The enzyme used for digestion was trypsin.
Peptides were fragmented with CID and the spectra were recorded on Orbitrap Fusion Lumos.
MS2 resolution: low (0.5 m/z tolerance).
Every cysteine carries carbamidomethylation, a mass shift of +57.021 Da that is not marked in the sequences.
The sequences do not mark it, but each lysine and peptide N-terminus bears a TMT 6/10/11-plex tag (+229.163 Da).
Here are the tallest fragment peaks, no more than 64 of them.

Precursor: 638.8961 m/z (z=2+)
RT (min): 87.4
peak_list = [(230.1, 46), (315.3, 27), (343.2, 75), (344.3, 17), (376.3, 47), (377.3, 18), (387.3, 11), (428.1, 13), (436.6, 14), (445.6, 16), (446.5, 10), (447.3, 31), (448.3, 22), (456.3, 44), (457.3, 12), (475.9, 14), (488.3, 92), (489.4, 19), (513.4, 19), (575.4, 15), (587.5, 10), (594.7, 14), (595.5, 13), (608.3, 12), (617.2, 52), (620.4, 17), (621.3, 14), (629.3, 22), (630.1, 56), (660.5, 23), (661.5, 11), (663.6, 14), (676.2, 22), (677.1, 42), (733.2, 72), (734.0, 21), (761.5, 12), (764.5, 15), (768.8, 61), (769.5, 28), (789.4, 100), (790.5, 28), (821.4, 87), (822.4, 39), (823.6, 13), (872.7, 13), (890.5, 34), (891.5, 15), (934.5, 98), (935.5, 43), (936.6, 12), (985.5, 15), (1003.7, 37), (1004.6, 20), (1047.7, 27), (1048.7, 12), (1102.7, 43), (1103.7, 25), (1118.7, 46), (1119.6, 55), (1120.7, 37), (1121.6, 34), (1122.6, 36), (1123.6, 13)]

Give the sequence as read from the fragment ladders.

For the precursor at m/z 638.8961 in charge state 2+, the neutral mass is 1275.778 Da.

The y ladder begins at 19.018 (water plus a proton) and is read from the C-terminus:
y? 387.3: +368.3 = a gap that this step does not resolve
y? 488.3: +101.0 = T
y? 617.2: +128.9 = E
y? 764.5: +147.3 = F
y? 821.4: +56.9 = G
y? 934.5: +113.1 = L/I
Remaining mass between the last y ion and MH+: 342.3 = L/I with the terminal +229.16

b series read N-terminus first; origin at a proton (1.007):
b1 343.2: +342.2 = L/I with the terminal +229.16
b2 456.3: +113.1 = L/I
b3 513.4: +57.1 = G
b4 660.5: +147.1 = F
b5 789.4: +128.9 = E
b6 890.5: +101.1 = T
b7 1003.7: +113.2 = L/I
b8 1102.7: +99.0 = V
Step from the final b ion to the whole peptide (MH+ - H2O): 156.1 = R

It matches LLGFETLVR, which is 1275.775 Da by calculation. The masses do not tell L from I, so that choice is not read from the ladders.

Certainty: 99%
Labelled peaks:
m/z 387.3: y3
m/z 488.3: y4
m/z 617.2: y5
m/z 764.5: y6
m/z 821.4: y7
m/z 934.5: y8
m/z 343.2: b1
m/z 456.3: b2
m/z 513.4: b3
m/z 660.5: b4
m/z 789.4: b5
m/z 890.5: b6
m/z 1003.7: b7
m/z 1102.7: b8
m/z 985.5: b7-H2O
m/z 315.3: a1
m/z 761.5: a5
m/z 630.1: precursor-H2O++
m/z 457.3: b2 M+1
m/z 489.4: y4 M+1
m/z 661.5: b4 M+1
m/z 790.5: b5 M+1
m/z 822.4: y7 M+1
m/z 891.5: b6 M+1
m/z 935.5: y8 M+1
m/z 1004.6: b7 M+1
m/z 1103.7: b8 M+1